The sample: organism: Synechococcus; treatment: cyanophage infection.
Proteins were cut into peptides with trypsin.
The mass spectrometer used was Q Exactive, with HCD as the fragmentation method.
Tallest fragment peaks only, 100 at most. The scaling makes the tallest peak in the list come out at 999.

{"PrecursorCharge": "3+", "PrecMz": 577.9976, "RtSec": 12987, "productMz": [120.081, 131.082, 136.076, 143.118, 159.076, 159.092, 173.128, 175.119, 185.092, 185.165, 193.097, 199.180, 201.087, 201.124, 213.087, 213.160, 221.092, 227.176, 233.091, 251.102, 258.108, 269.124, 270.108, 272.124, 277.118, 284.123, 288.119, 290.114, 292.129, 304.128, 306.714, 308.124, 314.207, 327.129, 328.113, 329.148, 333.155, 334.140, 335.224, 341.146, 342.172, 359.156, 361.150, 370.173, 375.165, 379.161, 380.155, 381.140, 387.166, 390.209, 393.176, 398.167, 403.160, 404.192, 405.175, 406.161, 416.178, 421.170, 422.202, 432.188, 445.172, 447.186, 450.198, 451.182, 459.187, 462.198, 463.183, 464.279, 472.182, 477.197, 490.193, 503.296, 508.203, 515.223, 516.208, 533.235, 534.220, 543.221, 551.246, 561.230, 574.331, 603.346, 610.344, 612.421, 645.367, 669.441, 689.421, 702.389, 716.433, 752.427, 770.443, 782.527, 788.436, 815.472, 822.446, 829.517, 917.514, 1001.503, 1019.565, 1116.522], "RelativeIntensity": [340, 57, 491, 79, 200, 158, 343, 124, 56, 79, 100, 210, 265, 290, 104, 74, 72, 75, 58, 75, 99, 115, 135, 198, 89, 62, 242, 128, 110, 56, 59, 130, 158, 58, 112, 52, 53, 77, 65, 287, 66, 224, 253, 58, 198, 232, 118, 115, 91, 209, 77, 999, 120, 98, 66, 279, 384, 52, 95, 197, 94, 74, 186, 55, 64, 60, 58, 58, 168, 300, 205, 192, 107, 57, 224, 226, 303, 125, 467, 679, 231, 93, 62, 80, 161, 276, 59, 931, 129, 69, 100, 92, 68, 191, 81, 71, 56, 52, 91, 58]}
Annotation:
175.119	y1+ +R
390.209	y3+ +SQ
503.296	y4+ +L
574.331	y5+ +A
645.367	y6+ +A
702.389	y7+ +G
815.472	y8+ +I
1019.565	y10+ +GF
201.124	b2+ +TV
314.207	b3+ +L
770.443	b9+
917.514	b10+ +F
752.427	b9-H2O+
173.128	a2+
120.081	imm F
Candidate: TVLVTGAAGFIGAALSQR
Reliability: 99%
Mods: none
Formula: C77H130N22O23
Calculated monoisotopic mass: 1730.9679 Da
Precursor error: +1.8 ppm
Bond coverage: 11 of 17
Order taken from the database: T1-V2, V4-A8, S16-Q17